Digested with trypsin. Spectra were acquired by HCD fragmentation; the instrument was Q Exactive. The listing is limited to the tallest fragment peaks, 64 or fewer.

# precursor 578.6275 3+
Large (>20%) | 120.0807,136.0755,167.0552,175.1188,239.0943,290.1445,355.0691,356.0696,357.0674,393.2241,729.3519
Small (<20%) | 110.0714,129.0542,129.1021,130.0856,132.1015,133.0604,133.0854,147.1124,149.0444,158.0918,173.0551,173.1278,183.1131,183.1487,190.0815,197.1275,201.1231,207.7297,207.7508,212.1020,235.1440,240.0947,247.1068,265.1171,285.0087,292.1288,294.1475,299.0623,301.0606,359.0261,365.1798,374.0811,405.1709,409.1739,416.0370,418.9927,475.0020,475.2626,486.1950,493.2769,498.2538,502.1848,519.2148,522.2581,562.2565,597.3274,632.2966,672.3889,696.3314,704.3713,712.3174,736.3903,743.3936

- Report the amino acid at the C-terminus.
  Arginine, R.

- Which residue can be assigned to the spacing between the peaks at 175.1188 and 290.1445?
  The residue matching the gap of 115.0257 is aspartate (D), residue mass 115.0269.

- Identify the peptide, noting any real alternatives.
  * VTLDSVQYVPINDDR (prob. 99%)

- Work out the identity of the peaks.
  imm(Y): 136.0755
y(1)-NH3: 158.0918
a(2): 173.1278
y(1): 175.1188
b(2)-H2O: 183.1131
b(2): 201.1231
y(2): 290.1445
y(6)²⁺: 365.1798
y(3): 405.1709
b(5)-H2O: 498.2538
y(4)-NH3: 502.1848
y(4): 519.2148
b(6)-H2O: 597.3274
y(5): 632.2966
y(6): 729.3519
b(7): 743.3936

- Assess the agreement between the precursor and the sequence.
  We calculate m/z 578.6283, so the error is -1.4 ppm.

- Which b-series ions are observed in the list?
  b2 and b7.